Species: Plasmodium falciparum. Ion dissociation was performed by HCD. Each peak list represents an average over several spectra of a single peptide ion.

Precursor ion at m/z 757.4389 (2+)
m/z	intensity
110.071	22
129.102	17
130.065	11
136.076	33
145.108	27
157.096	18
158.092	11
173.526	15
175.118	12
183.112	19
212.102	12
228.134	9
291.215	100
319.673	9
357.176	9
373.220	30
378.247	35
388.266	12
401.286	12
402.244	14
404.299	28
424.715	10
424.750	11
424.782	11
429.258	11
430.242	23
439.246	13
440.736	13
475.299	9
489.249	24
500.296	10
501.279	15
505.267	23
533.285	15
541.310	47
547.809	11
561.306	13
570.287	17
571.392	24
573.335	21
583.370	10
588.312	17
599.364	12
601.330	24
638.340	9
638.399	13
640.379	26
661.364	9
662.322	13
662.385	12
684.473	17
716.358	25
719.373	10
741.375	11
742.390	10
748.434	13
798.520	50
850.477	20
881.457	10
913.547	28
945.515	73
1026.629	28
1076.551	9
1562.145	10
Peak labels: {"intact tag": 145.108, "y(1)-NH3": 158.092, "y(1)": 175.118, "b(2)": 373.220, "y(3)": 401.286, "y(5)": 571.392, "a(4)": 573.335, "b(4)": 601.330, "y(6)": 684.473, "b(5)": 716.358, "precursor-H2O++": 748.434, "y(7)": 798.520, "y(8)": 913.547, "y(9)": 1026.629}
Top candidate: [iTRAQ4plex]-IDDIDNLGILLR - 99%
PTMs: an iTRAQ 4-plex tag on the N-terminus | Theoretical neutral mass: 1512.8633 Da | Explained intensity: 26% | Backbone bonds with an ion: 8 of 11 | Residues the ladder does not order: I1-D2, G8-I9